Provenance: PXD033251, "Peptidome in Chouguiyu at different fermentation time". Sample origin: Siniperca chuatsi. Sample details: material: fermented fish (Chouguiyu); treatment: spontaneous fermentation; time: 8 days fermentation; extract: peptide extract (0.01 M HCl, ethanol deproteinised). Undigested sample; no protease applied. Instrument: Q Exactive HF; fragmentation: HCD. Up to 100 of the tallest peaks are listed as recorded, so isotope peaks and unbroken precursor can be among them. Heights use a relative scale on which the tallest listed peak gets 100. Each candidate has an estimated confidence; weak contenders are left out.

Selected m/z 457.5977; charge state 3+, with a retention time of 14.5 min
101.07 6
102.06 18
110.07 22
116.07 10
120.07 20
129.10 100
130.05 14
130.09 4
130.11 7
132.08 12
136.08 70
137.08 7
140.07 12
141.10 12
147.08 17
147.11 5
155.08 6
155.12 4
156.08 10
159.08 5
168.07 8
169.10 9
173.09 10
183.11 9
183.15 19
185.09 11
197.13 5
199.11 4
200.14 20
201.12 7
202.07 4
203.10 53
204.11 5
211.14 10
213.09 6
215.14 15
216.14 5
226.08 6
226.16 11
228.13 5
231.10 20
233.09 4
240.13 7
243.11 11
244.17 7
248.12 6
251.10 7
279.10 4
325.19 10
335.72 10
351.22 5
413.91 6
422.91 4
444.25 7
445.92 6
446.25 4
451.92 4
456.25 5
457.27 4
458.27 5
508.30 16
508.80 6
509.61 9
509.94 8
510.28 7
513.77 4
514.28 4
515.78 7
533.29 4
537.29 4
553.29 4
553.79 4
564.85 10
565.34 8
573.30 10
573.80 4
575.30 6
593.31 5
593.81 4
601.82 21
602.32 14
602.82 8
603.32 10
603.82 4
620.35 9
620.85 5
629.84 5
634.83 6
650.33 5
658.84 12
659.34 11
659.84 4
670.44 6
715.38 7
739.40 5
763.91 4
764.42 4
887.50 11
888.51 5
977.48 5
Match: NQIKGEVDRKLA
How sure: strong, 90%
Mods: none
Formula: C58H103N19O19
Precursor error: +2.6 ppm
Share of listed intensity explained: 12%
Cleavages seen: 5 of 11
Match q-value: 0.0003
Precursor neutral mass: 1369.771 Da
Ions assigned:
| m/z | ion |
|---|---|
| 102.06 | imm. E |
| 508.30 | y9++ |
| 243.11 | b2 |
| 887.50 | y8 |
| 564.85 | y10++ |
| 620.35 | y11-NH3++ |
| 444.25 | y8++ |
| 244.17 | y4++ |
| 101.07 | imm. Q |
| 226.08 | b2-NH3 |
| 508.80 | y9++ isotope |
| 351.22 | y6++ |
| 451.92 | precursor-NH3+++ |